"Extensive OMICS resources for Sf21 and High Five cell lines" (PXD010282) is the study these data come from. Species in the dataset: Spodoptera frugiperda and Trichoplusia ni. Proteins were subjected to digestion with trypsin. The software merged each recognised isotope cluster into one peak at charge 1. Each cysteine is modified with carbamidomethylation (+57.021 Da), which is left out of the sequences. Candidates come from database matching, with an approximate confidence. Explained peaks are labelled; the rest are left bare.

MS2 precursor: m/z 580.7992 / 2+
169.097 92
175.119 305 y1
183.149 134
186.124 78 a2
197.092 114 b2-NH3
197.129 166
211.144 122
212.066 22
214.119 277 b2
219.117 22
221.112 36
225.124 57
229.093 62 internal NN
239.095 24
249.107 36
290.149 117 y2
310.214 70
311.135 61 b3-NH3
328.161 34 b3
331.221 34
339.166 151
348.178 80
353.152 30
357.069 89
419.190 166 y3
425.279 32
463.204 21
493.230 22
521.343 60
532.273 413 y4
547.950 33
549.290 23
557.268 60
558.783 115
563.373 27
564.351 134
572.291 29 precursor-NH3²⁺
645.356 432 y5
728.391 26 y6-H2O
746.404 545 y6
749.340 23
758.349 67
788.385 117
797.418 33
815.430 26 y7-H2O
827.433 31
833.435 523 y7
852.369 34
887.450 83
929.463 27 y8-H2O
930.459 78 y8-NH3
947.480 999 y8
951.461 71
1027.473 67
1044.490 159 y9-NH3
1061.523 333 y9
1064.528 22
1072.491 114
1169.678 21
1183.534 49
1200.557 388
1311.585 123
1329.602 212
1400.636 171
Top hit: VNNSTLLEDR (prob. 99%)
Chemical formula: C47H81N15O19
Error: +0.5 ppm
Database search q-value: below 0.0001
Residues the ladder does not order: none